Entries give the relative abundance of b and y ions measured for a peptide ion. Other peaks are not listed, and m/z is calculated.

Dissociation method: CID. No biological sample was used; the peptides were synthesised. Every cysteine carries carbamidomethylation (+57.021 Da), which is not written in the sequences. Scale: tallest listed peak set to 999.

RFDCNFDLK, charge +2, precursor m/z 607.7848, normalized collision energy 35
260.197|259 = y2
304.177|14 = b2
347.142|7 = b5^2
375.224|21 = y3
398.687|1 = y6^2
419.204|140 = b3
456.200|1 = y7^2
478.190|7 = b7^2
522.292|12 = y4
529.734|1 = y8^2
534.732|6 = b8^2
579.234|21 = b4
636.335|5 = y5
693.277|46 = b5
796.366|118 = y6
840.346|43 = b6
911.393|14 = y7
955.373|999 = b7
1058.461|11 = y8
1068.457|200 = b8

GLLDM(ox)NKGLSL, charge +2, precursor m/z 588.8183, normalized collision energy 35
171.113|12 = b2
219.134|420 = y2
259.171|1 = y5^2
284.197|56 = b3
316.192|1 = y6^2
332.218|14 = y3
389.239|26 = y4
389.710|26 = y7^2
394.702|4 = b7^2
399.224|44 = b4
423.213|8 = b8^2
447.223|23 = y8^2
479.755|59 = b9^2
503.766|595 = y9^2
517.334|33 = y5
523.271|713 = b10^2
546.259|50 = b5
560.308|55 = y10^2
631.377|82 = y6
660.302|20 = b6
778.413|127 = y7
788.397|116 = b7
845.419|63 = b8
893.440|273 = y8
958.503|999 = b9
1006.524|60 = y9
1045.535|69 = b10

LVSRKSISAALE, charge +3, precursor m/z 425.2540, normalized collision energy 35
148.060|134 = y1
213.160|25 = b2
261.145|37 = y2
292.698|2 = b5^2
300.192|4 = b3
332.182|6 = y3
336.214|2 = b6^2
392.756|6 = b7^2
403.219|5 = y4
409.735|31 = y8^2
436.272|1 = b8^2
456.293|4 = b4
471.790|16 = b9^2
490.251|1 = y5
507.309|401 = b10^2
531.301|45 = y10^2
563.851|999 = b11^2
580.835|6 = y11^2
584.388|2 = b5
603.335|2 = y6
671.420|3 = b6
690.367|1 = y7
784.504|5 = b7
871.536|1 = b8
1013.610|1 = b10

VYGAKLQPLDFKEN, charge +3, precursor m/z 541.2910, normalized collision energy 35
262.103|3 = y2
263.139|69 = b2
269.137|1 = y4^2
316.692|1 = b6^2
320.160|4 = b3
380.721|17 = b7^2
383.193|1 = y6^2
390.198|4 = y3
391.198|5 = b4
429.248|32 = b8^2
431.719|116 = y7^2
485.790|39 = b9^2
495.748|1 = y8^2
519.293|2 = b5
537.267|1 = y4
552.290|1 = y9^2
616.338|9 = y10^2
616.837|9 = b11^2
632.377|3 = b6
652.294|112 = y5
680.367|999 = y12^2
680.885|999 = b12^2
745.406|5 = b13^2
760.435|55 = b7
761.899|110 = y13^2
765.378|7 = y6
857.488|1 = b8
862.430|36 = y7
970.572|2 = b9
990.489|1 = y8
1085.599|1 = b10
1103.573|1 = y9
1232.667|1 = b11

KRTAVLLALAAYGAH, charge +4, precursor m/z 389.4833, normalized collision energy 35
129.422|9 = b3^3
143.105|18 = b2^2
153.101|1 = b4^3
156.077|62 = y1
186.124|3 = b5^3
224.103|120 = y4^2
227.114|19 = y2
229.148|2 = b4^2
259.622|197 = y5^2
284.135|275 = y3
285.192|44 = b8^3
285.203|44 = b2
295.140|177 = y6^2
322.887|41 = b9^3
335.224|7 = b6^2
346.566|370 = b10^3
351.682|52 = y7^2
370.245|340 = b11^3
391.766|2 = b7^2
424.599|186 = b12^3
427.285|256 = b8^2
443.606|38 = b13^3
443.743|38 = y9^2
447.199|494 = y4
457.288|7 = b4
467.286|9 = b14^3
476.277|8 = y14^3
483.827|999 = b9^2
500.285|10 = y10^2
518.236|292 = y5
519.345|802 = b10^2
554.864|410 = b11^2
585.338|2 = y12^2
589.273|91 = y6
636.395|2 = b12^2
669.441|3 = b6
700.425|1 = b14^2
702.357|2 = y7
773.394|1 = y8
782.525|2 = b7
853.562|5 = b8

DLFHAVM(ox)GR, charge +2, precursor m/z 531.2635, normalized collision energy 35
175.119|31 = y1
229.118|124 = b2
232.140|50 = y2
257.126|31 = b4^2
275.144|1 = y5^2
342.179|3 = b6^2
343.674|999 = y6^2
376.187|48 = b3
379.176|133 = y3
417.208|949 = y7^2
444.208|7 = b8^2
473.750|483 = y8^2
478.244|488 = y4
513.246|396 = b4
549.281|834 = y5
584.283|263 = b5
683.351|95 = b6
686.340|561 = y6
830.387|55 = b7
833.409|142 = y7
887.408|20 = b8
946.493|1 = y8

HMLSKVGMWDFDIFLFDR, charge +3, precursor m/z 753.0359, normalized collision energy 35
219.111|1 = y3^2
235.115|6 = b4^2
269.107|183 = b2
290.146|26 = y2
299.163|5 = b5^2
348.697|5 = b6^2
349.187|5 = y5^2
377.207|11 = b7^2
382.191|43 = b3
405.729|14 = y6^2
437.214|102 = y3
442.728|15 = b8^2
463.243|9 = y7^2
469.223|28 = b4
535.767|32 = b9^2
550.298|159 = y4
593.281|237 = b10^2
594.290|42 = y9^2
597.318|87 = b5
666.815|65 = b11^2
687.330|25 = y10^2
696.386|38 = b6
697.367|376 = y5
724.328|338 = b12^2
780.871|95 = b13^2
781.361|95 = y12^2
810.451|226 = y6
830.895|13 = y13^2
854.405|97 = b14^2
884.448|43 = b8
894.943|16 = y14^2
910.947|43 = b15^2
925.478|211 = y7
938.459|199 = y15^2
984.481|20 = b16^2
995.001|999 = y16^2
1041.994|103 = b17^2
1060.521|528 = y17^2
1070.527|17 = b9
1072.546|237 = y8
1185.554|14 = b10
1187.573|168 = y9
1332.623|9 = b11
1373.652|97 = y10
1447.650|6 = b12
1504.693|12 = y11
1560.734|2 = b13
1561.714|54 = y12
1660.783|13 = y13
1788.878|1 = y14

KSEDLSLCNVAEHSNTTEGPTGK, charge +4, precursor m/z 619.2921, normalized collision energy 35
204.134|15 = y2
216.134|8 = b2
230.132|12 = y5^2
287.148|8 = b5^2
294.653|20 = y6^2
305.182|12 = y3
330.664|27 = b6^2
345.177|37 = b3
387.206|60 = b7^2
395.701|69 = y8^2
402.235|100 = y4
419.862|20 = y12^3
443.541|22 = y13^3
452.722|25 = y9^2
459.256|169 = y5
460.204|86 = b4
467.221|144 = b8^2
476.564|34 = y14^3
496.238|9 = y10^2
514.578|127 = y15^3
524.242|113 = b9^2
524.244|113 = b14^3
562.258|157 = b15^3
564.768|93 = y11^2
567.921|290 = y16^3
573.288|154 = b5
573.777|792 = b10^2
588.299|393 = y6
605.616|95 = y17^3
629.289|90 = y12^2
629.623|32 = b17^3
634.627|57 = y18^3
660.320|146 = b6
664.807|999 = y13^2
672.637|45 = b18^3
673.816|27 = b12^2
689.346|183 = y7
691.644|71 = b19^3
710.664|47 = y20^3
714.342|139 = y14^2
723.995|62 = b20^3
742.346|65 = b13^2
753.678|32 = y21^3
757.678|87 = b21^3
771.363|328 = y15^2
773.404|180 = b7
776.685|94 = b22^3
782.689|63 = y22^3
790.394|110 = y8
842.883|280 = b15^2
851.378|262 = y16^2
893.407|135 = b16^2
904.437|12 = y9
933.435|48 = b8
943.931|49 = b17^2
951.437|12 = y18^2
991.469|8 = y10
1007.979|13 = y19^2
1008.452|18 = b18^2
1036.963|22 = b19^2
1047.478|47 = b9
1065.492|2 = y20^2
1128.528|3 = y11
1146.546|10 = b10
1173.529|1 = y22^2

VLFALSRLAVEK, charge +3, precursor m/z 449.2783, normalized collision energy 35
147.113|2 = y1
188.116|1 = y3^2
213.160|79 = b2
223.634|1 = y4^2
276.155|3 = y2
280.176|1 = y5^2
358.227|5 = y6^2
360.228|10 = b3
375.224|9 = y3
394.245|15 = b7^2
401.743|18 = y7^2
431.265|19 = b4
446.261|1 = y4
458.285|21 = y8^2
486.305|7 = b9^2
493.803|58 = y9^2
535.840|3 = b10^2
544.349|5 = b5
559.345|16 = y5
567.338|999 = y10^2
600.361|3 = b11^2
623.880|46 = y11^2
631.381|2 = b6
715.446|1 = y6
787.482|2 = b7
802.478|1 = y7
900.567|1 = b8
971.604|1 = b9

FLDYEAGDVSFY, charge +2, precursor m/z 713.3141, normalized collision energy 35
261.160|39 = b2
329.150|333 = y2
376.187|131 = b3
416.182|619 = y3
515.250|397 = y4
539.250|402 = b4
630.277|279 = y5
668.293|694 = b5
687.298|684 = y6
739.330|572 = b6
758.336|683 = y7
796.351|190 = b7
887.378|227 = y8
911.378|307 = b8
1010.447|999 = b9
1050.442|67 = y9
1097.479|494 = b10
1165.468|17 = y10
1244.547|911 = b11
1278.552|19 = y11

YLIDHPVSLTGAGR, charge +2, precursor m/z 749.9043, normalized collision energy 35
232.140|5 = y2
277.155|38 = b2
303.178|5 = y3
331.185|1 = y7^2
360.199|22 = y4
390.239|8 = b3
429.246|23 = y9^2
461.247|46 = y5
463.243|2 = b8^2
497.775|135 = y10^2
505.266|42 = b4
555.289|67 = y11^2
570.308|4 = b10^2
574.331|29 = y6
611.831|200 = y12^2
634.338|5 = b12^2
642.325|426 = b5
661.363|117 = y7
668.373|66 = y13^2
739.377|16 = b6
760.431|60 = y8
838.446|47 = b7
857.484|999 = y9
925.478|15 = b8
994.543|167 = y10
1038.562|22 = b9
1109.570|101 = y11
1139.609|11 = b10
1196.631|6 = b11
1222.654|40 = y12
1267.668|13 = b12
1324.690|10 = b13
1335.738|1 = y13